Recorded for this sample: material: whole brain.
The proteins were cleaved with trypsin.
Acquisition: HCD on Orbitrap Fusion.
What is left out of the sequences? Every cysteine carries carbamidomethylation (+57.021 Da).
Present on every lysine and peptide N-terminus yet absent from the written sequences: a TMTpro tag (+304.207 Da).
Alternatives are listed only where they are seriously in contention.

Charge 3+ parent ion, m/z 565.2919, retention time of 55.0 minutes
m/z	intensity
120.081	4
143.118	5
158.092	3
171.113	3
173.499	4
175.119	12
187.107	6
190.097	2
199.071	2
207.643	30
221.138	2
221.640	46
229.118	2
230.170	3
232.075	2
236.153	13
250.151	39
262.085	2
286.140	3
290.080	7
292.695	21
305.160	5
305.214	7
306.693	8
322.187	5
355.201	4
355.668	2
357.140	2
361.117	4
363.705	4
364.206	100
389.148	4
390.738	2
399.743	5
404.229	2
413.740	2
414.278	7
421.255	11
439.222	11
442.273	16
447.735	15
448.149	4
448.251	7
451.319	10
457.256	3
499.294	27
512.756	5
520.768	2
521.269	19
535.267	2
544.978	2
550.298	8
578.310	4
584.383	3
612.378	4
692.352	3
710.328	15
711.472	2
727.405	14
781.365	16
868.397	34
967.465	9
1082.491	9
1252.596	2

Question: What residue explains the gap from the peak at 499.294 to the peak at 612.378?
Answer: Gap 113.084: leucine or isoleucine (L/I), residue mass 113.084.

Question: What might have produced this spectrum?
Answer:
- HGLDVSACEVFR, 99%

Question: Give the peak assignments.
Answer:
ion	m/z
imm(F)	120.081
int(GL-28)	143.118
y1-17	158.092
int(GL)	171.113
y1	175.119
int(VS)	187.107
b1^2+	221.640
int(LD)	229.118
int(AC)	232.075
b2^2+	250.151
int(CE-28)	262.085
int(GLD)	286.140
int(CE)	290.080
y2-17	305.160
whole tag	305.214
b3^2+	306.693
y2	322.187
b4-18^2+	355.201
y5^2+	355.668
int(ACE)	361.117
b4^2+	364.206
int(CEV)	389.148
y3-17	404.229
b5^2+	413.740
a1	414.278
y3	421.255
b1	442.273
int(SACE)	448.149
b6-18^2+	448.251
b6^2+	457.256
b2	499.294
y4	550.298
a3	584.383
b3	612.378
y5	710.328
b4	727.405
y6	781.365
y7	868.397
y8	967.465
y9	1082.491
y11	1252.596